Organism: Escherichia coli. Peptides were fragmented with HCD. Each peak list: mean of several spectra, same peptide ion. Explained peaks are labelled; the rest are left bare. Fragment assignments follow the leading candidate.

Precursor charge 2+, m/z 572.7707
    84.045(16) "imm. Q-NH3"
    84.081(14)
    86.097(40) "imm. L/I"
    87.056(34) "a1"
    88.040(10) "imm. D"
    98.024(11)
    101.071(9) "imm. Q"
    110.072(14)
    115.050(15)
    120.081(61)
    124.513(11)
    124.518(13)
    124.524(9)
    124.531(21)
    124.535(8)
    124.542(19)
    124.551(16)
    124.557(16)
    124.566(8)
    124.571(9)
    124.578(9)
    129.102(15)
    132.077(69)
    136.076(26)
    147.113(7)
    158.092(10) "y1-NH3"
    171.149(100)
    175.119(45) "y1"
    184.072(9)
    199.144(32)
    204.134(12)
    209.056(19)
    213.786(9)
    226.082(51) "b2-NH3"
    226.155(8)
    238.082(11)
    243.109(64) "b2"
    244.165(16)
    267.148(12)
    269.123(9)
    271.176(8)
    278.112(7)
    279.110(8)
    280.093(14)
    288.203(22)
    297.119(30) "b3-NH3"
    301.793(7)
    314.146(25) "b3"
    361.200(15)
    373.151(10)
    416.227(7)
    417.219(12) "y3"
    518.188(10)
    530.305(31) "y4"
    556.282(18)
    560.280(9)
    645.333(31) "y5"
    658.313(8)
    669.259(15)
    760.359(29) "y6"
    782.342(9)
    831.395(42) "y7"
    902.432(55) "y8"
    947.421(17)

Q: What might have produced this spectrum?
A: NQAADDLNQR (prob. 99%)